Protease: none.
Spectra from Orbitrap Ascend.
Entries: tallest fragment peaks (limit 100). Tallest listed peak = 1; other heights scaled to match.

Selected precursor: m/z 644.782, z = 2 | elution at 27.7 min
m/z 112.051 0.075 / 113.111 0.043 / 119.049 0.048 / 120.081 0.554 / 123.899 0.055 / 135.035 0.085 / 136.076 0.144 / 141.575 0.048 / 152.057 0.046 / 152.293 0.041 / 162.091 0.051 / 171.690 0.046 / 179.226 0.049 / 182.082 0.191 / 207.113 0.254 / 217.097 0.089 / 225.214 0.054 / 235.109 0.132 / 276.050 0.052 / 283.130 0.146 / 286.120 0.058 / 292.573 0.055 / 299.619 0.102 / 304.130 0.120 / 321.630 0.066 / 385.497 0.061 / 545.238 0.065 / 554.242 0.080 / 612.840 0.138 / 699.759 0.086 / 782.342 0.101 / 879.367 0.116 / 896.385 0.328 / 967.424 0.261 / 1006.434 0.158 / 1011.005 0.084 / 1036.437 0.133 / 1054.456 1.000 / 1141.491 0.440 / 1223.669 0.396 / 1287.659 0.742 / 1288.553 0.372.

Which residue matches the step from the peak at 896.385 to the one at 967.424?
The gap is 71.039, which matches alanine (A), residue mass 71.037.

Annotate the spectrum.
y1 +Y = 182.082 | y2 +T = 283.130 | y6 = 782.342 | y7 +N = 896.385 | y8 +A = 967.424 | y9 +S = 1054.456 | y10 +S = 1141.491 | b2 +FS = 235.109 | b9 = 1006.434 | b10++ +T = 554.242 | y7-NH3 = 879.367 | y9-H2O = 1036.437 | b2-H2O = 217.097 | b3-H2O = 304.130 | b10-H2O++ = 545.238 | a2 = 207.113 | precursor = 1288.553 | Imm-F = 120.081 | Imm-Y = 136.076

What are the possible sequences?
FSSANNRDNTY
Reliability: secure
Close rivals: none in contention

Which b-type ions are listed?
b2, b9 and b10.

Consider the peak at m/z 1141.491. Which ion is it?
That's y10 at m/z 1141.491, in other words the last 10 residues (SSANNRDNTY), charge 1+.

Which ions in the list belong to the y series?
y1, y2, y6, y7, y8, y9 and y10.